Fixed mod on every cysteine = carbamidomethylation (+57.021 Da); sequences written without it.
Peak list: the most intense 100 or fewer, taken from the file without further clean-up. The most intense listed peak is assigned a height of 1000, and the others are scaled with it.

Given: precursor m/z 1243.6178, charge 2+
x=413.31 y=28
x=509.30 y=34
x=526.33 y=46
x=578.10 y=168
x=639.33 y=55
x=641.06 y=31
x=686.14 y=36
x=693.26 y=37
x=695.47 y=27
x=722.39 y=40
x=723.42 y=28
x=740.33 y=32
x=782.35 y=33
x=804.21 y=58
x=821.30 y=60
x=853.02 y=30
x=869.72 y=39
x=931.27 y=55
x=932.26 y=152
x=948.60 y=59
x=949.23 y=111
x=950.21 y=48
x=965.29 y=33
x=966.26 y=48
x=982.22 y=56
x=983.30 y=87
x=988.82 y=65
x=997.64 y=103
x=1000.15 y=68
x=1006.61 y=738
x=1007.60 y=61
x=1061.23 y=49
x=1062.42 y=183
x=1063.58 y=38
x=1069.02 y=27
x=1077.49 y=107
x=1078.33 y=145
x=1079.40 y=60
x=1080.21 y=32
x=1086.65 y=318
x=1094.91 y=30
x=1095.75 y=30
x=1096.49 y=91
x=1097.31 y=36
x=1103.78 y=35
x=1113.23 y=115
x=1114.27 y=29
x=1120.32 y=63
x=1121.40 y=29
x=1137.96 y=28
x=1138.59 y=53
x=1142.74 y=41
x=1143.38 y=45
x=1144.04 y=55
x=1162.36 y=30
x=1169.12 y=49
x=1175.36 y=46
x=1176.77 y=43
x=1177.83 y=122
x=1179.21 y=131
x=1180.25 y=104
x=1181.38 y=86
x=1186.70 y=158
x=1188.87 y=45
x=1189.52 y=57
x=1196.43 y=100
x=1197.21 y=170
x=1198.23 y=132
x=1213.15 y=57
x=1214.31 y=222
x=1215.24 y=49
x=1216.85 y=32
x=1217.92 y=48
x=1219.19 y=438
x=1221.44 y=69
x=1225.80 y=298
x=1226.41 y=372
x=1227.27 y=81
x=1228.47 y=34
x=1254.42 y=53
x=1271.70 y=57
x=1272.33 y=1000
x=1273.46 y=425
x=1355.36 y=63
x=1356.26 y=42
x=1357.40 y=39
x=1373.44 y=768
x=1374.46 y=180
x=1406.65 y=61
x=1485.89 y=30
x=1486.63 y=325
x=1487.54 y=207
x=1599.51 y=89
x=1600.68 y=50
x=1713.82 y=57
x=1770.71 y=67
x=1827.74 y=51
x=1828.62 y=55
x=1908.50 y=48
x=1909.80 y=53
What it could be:
1) NSLCPSGGNILTPLLQQDCHQK[Label:13C(6)] - 0.99
Modifications: a heavy SILAC label on K22 | Chemical formula: C97[13C]6H170N32O35S2 | Theoretical neutral mass: 2485.2149 Da | Precursor mass error: +2.5 ppm | Share of listed intensity explained: 63% | Backbone bonds with an ion: 16 of 21 | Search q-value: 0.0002 | Protein match: CD81 antigen (Cd81, P35762) | Taxon: Mus musculus | Precursor neutral mass: 2485.221 Da | Stretches of unproven order: S2-L3, P5-S6, C19-K22
Explained peaks: 578.10 y4 | 641.06 b6-H2O | 693.26 y5 | 804.21 y6-NH3 | 821.30 y6 | 931.27 y7-H2O | 932.26 y7-NH3 | 949.23 y7 | 950.21 y7 iso1 | 982.22 b10-H2O | 983.30 b10-NH3 | 1000.15 b10 | 1006.61 y18++ | 1062.42 y8 | 1063.58 y8 iso1 | 1077.49 y19-H2O++ | 1086.65 y19++ | 1096.49 b11-NH3 | 1097.31 b11-NH3 iso1 | 1113.23 b11 | 1114.27 b11 iso1 | 1175.36 y9 | 1186.70 y21++ | 1196.43 b12-H2O | 1197.21 b12-NH3 | 1198.23 b12-NH3 iso1 | 1214.31 b12 | 1215.24 b12 iso1 | 1254.42 y10-H2O | 1272.33 y10 | 1273.46 y10 iso1 | 1373.44 y11 | 1374.46 y11 iso1 | 1406.65 b14-H2O | 1486.63 y12 | 1487.54 y12 iso1 | 1599.51 y13 | 1600.68 y13 iso1 | 1713.82 y14 | 1770.71 y15 | 1827.74 y16 | 1828.62 y16 iso1

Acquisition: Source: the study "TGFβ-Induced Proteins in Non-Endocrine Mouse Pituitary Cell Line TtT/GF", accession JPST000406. In terms of species, the sample is from Mus musculus. Proteins were subjected to digestion with trypsin. Which instrument? LTQ Orbitrap. MS2 resolution: low (0.5 m/z tolerance).